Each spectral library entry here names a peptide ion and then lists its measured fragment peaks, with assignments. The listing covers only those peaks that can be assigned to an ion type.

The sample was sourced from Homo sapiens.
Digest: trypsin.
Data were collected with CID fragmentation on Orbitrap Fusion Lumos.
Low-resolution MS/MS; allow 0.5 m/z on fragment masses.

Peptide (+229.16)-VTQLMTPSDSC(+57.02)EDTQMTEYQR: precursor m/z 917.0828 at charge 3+
466.2 / 40 (y3)
595.3 / 37 (y4)
671.5 / 10 (b4)
696.3 / 41 (y5)
802.5 / 48 (b5)
827.4 / 29 (y6)
885.5 / 34 (b6-H2O)
889.0 / 8 (b14-H2O 2+)
897.7 / 15 (b14 2+)
903.5 / 100 (b6)
904.3 / 9 (b6 isotope)
952.9 / 8 (b15-H2O 2+)
955.4 / 18 (y7)
974.4 / 15 (y16 2+)
1018.4 / 10 (b16-H2O 2+)
1027.5 / 62 (b16 2+)
1056.5 / 11 (y8)
1078.1 / 19 (b17 2+)
1133.6 / 40 (b18-H2O 2+)
1142.6 / 21 (b18 2+)
1171.5 / 11 (y9)
1214.9 / 7 (b19-H2O 2+)
1224.0 / 15 (b19 2+)
1288.0 / 8 (b20 2+)
1289.7 / 7 (b10)
1300.6 / 9 (y10)
Confidence in the match: 99%

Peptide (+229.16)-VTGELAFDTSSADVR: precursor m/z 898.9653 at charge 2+
274.2 / 21 (y2)
329.2 / 4 (b1)
430.3 / 4 (b2)
547.3 / 3 (y5)
616.4 / 14 (b4)
634.4 / 8 (y6)
729.4 / 13 (b5)
735.4 / 47 (y7)
800.5 / 16 (b6)
850.4 / 6 (y8)
890.1 / 11 (prec-H2O 2+)
947.6 / 11 (b7)
997.5 / 8 (y9)
1062.6 / 51 (b8)
1068.5 / 14 (y10)
1163.6 / 5 (b9)
1181.6 / 10 (y11)
1250.6 / 4 (b10)
1310.6 / 3 (y12)
1367.7 / 8 (y13)
1468.7 / 24 (y14)
1505.7 / 6 (b13-H2O)
1523.8 / 100 (b13)
1524.8 / 5 (b13 isotope)
1622.8 / 6 (b14)
Confidence in the match: 99%

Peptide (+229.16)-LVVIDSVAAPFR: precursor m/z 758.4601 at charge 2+
315.3 / 24 (a1)
343.3 / 50 (b1)
402.3 / 22 (y3-NH3)
442.4 / 55 (b2)
443.3 / 21 (b2 isotope)
541.5 / 55 (b3)
654.5 / 25 (b4)
747.4 / 100 (y7)
769.5 / 63 (b5)
862.5 / 25 (y8)
975.5 / 27 (y9)
1074.7 / 34 (y10)
1097.8 / 20 (b9)
1173.7 / 24 (y11)
Confidence in the match: 99%